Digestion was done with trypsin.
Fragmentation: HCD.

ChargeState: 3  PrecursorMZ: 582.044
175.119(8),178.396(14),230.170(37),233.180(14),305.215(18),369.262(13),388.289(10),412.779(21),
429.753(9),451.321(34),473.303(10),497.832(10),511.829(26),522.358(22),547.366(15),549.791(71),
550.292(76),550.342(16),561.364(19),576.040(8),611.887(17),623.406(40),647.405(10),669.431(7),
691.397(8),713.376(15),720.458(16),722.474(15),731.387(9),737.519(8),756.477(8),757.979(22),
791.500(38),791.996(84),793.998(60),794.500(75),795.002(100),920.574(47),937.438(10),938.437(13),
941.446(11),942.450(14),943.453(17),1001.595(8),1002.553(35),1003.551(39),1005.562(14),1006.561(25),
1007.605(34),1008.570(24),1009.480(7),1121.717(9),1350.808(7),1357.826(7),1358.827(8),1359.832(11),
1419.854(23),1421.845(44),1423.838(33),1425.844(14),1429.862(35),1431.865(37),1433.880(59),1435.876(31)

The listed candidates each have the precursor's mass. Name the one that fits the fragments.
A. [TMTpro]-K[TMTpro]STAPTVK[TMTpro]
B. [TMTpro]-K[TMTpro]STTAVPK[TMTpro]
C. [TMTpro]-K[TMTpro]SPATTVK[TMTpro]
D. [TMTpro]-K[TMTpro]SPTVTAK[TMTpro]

D fits best. A count of matched b and y ions gives 7 for A, 7 for B, 7 for C and 14 for D.

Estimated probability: 0.99
Marked peaks:
m/z 305.215: intact tag
m/z 369.262: b1++
m/z 412.779: b2++
m/z 451.321: y1
m/z 511.829: b4++
m/z 522.358: y2
m/z 561.364: b5++
m/z 576.040: parent-H2O+++
m/z 611.887: b6++
m/z 623.406: y3
m/z 647.405: b7++
m/z 722.474: y4
m/z 737.519: b1
m/z 920.574: y6
m/z 1007.605: y7
m/z 1121.717: b5